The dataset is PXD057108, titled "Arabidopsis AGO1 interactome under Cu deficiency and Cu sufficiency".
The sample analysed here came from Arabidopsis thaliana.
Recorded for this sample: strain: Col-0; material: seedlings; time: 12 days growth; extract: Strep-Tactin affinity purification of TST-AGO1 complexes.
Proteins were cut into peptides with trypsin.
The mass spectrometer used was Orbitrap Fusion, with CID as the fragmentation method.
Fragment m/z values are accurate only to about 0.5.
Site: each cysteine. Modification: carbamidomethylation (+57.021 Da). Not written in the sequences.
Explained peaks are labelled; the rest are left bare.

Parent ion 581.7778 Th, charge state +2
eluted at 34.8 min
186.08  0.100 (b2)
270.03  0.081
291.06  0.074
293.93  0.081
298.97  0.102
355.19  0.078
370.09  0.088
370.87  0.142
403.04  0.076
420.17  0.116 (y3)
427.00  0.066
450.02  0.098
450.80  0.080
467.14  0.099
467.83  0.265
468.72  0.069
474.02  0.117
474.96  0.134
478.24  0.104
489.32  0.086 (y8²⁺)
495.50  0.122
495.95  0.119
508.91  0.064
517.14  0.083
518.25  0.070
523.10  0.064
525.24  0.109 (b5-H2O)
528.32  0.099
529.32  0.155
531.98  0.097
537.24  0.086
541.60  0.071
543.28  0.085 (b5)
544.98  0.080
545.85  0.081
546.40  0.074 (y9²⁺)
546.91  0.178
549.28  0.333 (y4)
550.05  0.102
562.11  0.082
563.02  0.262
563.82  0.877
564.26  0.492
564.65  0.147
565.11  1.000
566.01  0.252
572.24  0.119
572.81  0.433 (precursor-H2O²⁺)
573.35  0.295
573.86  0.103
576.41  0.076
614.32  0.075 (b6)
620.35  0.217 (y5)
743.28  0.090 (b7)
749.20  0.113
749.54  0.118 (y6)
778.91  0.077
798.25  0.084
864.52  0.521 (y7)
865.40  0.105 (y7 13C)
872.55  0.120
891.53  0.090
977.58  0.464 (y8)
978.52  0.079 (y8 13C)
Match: ANIDEAECLK (prob. 99%)
Intensity explained: 29%
Measured neutral mass: 1161.541 Da
Order not shown by the fragments: C8-K10